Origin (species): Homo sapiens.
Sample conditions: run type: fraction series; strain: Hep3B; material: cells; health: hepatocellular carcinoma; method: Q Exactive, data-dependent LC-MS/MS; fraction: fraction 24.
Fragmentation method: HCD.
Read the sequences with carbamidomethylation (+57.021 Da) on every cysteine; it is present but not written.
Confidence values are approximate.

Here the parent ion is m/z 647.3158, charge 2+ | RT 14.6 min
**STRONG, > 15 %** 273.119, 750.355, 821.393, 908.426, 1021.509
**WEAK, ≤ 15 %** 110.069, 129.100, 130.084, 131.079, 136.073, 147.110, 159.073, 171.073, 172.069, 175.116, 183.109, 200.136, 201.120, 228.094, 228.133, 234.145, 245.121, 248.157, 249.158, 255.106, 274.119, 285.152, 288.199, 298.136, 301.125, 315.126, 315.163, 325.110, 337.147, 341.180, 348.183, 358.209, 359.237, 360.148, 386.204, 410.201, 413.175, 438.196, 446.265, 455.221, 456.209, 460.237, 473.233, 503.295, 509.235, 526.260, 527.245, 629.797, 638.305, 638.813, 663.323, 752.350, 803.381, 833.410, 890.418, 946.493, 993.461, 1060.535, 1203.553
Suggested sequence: TGNLSASCGSALR, probability 0.99
PTMs: only the fixed ones; Calculated monoisotopic mass: 1292.6143 Da; Precursor mass error: +2.1 ppm; Bonds covered: 11 of 12; Species: Homo sapiens; Residues whose order the peaks leave open: T1-G2
Fragment matches: 175.116 [y1+] | 288.199 [y2+] | 359.237 [y3+] | 446.265 [y4+] | 503.295 [y5+] | 663.323 [y6+] | 750.355 [y7+] | 821.393 [y8+] | 908.426 [y9+] | 1021.509 [y10+] | 159.073 [b2+] | 273.119 [b3+] | 386.204 [b4+] | 473.233 [b5+] | 803.381 [y8-H2O+] | 890.418 [y9-H2O+] | 255.106 [b3-H2O+] | 455.221 [b5-H2O+] | 456.209 [b5-NH3+] | 526.260 [b6-H2O+] | 527.245 [b6-NH3+] | 245.121 [a3+] | 358.209 [a4+] | 638.305 [prec-H2O++] | 228.133 [internal NL]